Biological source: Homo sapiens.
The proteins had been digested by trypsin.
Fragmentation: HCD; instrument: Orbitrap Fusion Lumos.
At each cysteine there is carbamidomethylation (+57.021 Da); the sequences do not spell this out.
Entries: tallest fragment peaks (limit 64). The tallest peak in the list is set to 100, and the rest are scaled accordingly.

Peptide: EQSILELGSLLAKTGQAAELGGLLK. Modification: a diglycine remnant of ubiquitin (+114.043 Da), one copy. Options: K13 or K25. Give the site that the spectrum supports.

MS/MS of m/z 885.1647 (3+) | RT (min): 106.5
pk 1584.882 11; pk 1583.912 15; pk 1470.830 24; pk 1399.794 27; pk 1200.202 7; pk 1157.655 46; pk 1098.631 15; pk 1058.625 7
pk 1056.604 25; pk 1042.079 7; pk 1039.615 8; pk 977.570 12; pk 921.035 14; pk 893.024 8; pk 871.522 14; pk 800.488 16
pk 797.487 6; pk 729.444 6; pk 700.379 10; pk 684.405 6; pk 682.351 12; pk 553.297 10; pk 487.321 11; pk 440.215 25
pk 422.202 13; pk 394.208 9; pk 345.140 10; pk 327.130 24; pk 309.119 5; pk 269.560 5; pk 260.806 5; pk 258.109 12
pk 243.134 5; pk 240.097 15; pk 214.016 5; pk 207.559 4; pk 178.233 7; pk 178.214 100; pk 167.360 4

The observation of y8 at 800.488, y11 at 1056.604 and y12 at 1157.655 is consistent with K13 and inconsistent with K25. Position of the modification: K13. Written out: EQSILELGSLLAK[+114.0429]TGQAAELGGLLK.

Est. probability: 99%
What each peak is: b2-H2O = 240.097, LE internal = 243.134, b2 = 258.109, b3-H2O = 327.130, b3 = 345.140, b4-H2O = 440.215, y5 = 487.321, b5-H2O = 553.297, b6-H2O = 682.351, y7 = 729.444, y8 = 800.488, y9 = 871.522, y18++ = 921.035, y19++ = 977.570, y20++ = 1042.079, y11 = 1056.604, y21++ = 1098.631, y12 = 1157.655, y13 = 1399.794, y14 = 1470.830, y15 = 1583.912